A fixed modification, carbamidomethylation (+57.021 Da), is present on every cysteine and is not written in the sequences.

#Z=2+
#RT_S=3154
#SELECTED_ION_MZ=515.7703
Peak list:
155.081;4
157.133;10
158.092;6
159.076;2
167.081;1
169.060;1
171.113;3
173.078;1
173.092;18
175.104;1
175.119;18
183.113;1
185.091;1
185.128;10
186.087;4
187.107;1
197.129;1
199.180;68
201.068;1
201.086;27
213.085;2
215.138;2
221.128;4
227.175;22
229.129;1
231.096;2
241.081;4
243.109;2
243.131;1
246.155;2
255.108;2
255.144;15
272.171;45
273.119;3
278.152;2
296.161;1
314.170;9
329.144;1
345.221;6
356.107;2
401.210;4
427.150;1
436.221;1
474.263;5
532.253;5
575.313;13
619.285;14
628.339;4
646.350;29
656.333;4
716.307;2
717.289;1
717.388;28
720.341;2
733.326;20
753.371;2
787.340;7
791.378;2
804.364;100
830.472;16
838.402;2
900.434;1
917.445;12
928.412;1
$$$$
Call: IIANSMEPR
Match confidence: 0.99
Chemical formula: C43H75N13O14S
Mass error: -1.6 ppm
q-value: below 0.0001
Protein match: Xanthine dehydrogenase family protein, large subunit (SPO3019, Q5LP33)
Protein positions: 192-200
Neutral mass: 1029.526 Da
Order not fixed by the main ion series: none
Peak assignments:
157.133: int. IA-CO
158.092: y1-NH3
175.119: y1
185.128: int. IA
186.087: int. AN
199.180: a2
227.175: b2
255.108: int. ANS-H2O
255.144: y2-NH3
272.171: y2
273.119: int. ANS
401.210: y3
532.253: y4
619.285: y5
716.307: y6-NH3
733.326: y6
787.340: y7-NH3
804.364: y7
917.445: y8
Likely also present: AELAATEVAR [z=2] - b2 201.086, y2 246.155, b3 314.170, y3 345.221, y4 474.263, y5 575.313, y6 646.350, y7 717.388, y8 830.472

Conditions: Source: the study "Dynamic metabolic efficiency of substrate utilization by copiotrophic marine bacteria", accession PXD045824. The study's record names Alteromonas macleodii and Ruegeria pomeroyi DSS-3. Conditions of this sample: strain: DSS-3; material: cells; medium: acetate. Proteolysis was carried out with trypsin. The spectra were recorded on Orbitrap Fusion.